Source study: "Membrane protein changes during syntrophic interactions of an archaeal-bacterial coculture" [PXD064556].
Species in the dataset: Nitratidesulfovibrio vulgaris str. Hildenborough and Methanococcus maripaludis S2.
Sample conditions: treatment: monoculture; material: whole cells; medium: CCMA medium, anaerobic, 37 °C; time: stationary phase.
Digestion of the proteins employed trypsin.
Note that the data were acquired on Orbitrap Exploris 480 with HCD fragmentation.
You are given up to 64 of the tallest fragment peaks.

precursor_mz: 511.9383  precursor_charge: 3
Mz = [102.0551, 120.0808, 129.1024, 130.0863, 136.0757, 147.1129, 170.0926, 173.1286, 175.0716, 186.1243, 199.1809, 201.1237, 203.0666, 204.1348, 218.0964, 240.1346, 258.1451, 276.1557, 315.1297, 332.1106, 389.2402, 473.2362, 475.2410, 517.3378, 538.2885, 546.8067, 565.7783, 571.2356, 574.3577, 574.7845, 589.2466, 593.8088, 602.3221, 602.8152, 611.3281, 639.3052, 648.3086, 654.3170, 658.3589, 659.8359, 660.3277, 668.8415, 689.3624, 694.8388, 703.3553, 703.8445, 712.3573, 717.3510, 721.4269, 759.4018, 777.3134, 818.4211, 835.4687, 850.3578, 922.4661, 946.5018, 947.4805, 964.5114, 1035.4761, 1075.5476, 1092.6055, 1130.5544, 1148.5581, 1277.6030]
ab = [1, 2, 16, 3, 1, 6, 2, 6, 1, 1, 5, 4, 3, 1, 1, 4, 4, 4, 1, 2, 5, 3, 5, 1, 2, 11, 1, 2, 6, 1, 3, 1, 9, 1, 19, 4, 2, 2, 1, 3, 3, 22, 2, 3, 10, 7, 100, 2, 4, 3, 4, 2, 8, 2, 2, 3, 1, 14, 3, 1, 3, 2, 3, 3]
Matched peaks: y_1 +K 147.11, y_2 +G 204.13, y_5 +PGD 473.24, y_7 +GK 658.36, y_8 +T 759.40, y_9 +Y 922.47, y_13 2+ 654.32, y_1-H2O 129.10, y_1-NH3 130.09, y_2-H2O 186.12, a_2 199.18, Imm-E 102.06, Imm-Y 136.08
ID: IIAENAYTGKPGDGK, 0.90
Formula: C67H108N18O23
Error: +6.2 ppm
Backbone bonds with an ion: 7 of 14
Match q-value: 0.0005
Species: Methanococcus maripaludis
Measured neutral mass: 1532.793 Da
Likely co-fragmented peptide: ISDEKENFGKLEK (3+, m/z 512.94): b_2 201.12, y_2 276.16, y_3 389.24, y_4 517.34, y_5 574.36, y_6 721.43, y_7 835.47, y_8 964.51, y_9 1092.61, b_10 1148.56